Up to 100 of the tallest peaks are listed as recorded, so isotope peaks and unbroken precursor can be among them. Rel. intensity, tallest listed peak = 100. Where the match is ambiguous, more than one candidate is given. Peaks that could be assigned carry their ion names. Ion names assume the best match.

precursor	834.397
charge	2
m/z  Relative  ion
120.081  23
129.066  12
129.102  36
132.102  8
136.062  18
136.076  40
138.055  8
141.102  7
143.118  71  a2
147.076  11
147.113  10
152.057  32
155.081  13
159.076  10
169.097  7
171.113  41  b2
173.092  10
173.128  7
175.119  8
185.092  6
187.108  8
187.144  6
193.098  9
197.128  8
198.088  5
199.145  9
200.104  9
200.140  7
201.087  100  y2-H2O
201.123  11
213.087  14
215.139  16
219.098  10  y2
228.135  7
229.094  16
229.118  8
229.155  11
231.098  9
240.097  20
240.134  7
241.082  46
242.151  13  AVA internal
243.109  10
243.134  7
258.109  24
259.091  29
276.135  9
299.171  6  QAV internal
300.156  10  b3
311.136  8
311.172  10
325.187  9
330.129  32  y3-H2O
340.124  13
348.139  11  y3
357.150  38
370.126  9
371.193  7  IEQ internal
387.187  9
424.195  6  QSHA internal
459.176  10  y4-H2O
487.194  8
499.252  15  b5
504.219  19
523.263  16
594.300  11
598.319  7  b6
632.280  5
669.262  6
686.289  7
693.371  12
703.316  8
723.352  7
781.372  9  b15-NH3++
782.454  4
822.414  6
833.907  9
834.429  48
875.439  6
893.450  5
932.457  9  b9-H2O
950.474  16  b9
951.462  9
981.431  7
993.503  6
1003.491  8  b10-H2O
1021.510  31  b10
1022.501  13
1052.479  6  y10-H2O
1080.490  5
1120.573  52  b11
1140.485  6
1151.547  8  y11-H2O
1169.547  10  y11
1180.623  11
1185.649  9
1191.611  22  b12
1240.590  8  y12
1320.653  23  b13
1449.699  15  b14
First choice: GIEQAVQSHAVAEEEA
Chance of being right: 99%
Modified residues: none
Chemical formula: C69H110N20O28
Intensity explained: 38%
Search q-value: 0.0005
From protein: MICOS complex subunit Mic60 (Immt, Q8CAQ8)
Residues: 547-562

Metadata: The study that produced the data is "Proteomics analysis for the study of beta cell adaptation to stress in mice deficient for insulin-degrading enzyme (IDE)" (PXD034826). The sample was sourced from Mus musculus. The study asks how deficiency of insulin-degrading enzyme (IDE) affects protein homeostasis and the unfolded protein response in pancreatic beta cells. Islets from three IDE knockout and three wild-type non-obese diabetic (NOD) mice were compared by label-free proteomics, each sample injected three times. Sample details: strain: NOD; material: pancreatic islets. Digestion enzyme: trypsin. Instrument used: timsTOF. Fragment m/z values are singly charged equivalents where a charge could be assigned, and as recorded otherwise.